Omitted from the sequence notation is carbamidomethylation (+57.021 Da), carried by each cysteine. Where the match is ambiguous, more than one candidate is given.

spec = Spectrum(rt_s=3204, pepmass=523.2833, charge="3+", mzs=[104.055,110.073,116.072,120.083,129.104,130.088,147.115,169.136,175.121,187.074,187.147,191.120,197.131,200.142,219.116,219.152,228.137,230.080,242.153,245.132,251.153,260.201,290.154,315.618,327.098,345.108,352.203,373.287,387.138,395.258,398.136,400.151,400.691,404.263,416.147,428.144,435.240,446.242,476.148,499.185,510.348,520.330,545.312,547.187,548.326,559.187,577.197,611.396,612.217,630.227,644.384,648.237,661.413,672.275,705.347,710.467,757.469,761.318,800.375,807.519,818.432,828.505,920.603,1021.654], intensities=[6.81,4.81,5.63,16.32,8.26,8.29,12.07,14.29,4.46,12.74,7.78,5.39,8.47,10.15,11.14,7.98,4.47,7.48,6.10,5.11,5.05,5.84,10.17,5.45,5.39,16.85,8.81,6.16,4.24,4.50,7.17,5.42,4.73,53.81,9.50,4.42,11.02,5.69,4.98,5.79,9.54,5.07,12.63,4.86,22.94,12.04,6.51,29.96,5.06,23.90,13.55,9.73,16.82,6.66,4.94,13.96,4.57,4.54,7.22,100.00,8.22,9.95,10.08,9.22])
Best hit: AN[Deamidated]GGDMTLPVTHLLK (0.98)
Molecular formula: C68H114N18O22S | Monoisotopic mass: 1566.8076 Da | Error: +13.1 ppm | Cleavages seen: 11 of 14 | Precursor neutral mass: 1566.828 Da
Assigned peaks: 104.055 (immonium M); 110.073 (immonium H); 129.104 (y(1)-H2O); 130.088 (y(1)-NH3); 147.115 (y(1)); 169.136 (internal PV-CO); 187.074 (b(2)); 187.147 (y(3)++); 197.131 (internal PV); 230.080 (internal N[Deamidated]GG); 251.153 (internal HL); 260.201 (y(2)); 345.108 (internal N[Deamidated]GGD); 352.203 (internal THL); 373.287 (y(3)); 395.258 (y(7)-H2O++); 398.136 (b(5)-H2O); 404.263 (y(7)++); 416.147 (b(5)); 435.240 (internal PVTH); 510.348 (y(4)); 547.187 (b(6)); 548.326 (internal PVTHL); 611.396 (y(5)); 630.227 (b(7)-H2O); 648.237 (b(7)); 661.413 (internal PVTHLL); 710.467 (y(6)); 761.318 (b(8)); 807.519 (y(7)); 920.603 (y(8)); 1021.654 (y(9))

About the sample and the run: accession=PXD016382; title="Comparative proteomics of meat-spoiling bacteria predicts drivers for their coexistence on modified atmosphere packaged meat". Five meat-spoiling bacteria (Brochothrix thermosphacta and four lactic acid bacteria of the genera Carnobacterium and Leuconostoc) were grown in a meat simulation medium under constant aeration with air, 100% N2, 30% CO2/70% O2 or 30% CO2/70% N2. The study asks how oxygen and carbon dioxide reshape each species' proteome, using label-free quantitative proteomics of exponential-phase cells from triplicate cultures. Conditions of this sample: material: bacterial cells; medium: meat simulation medium; time: exponential growth phase. The digestion used trypsin. Measured on Q Exactive HF-X (HCD).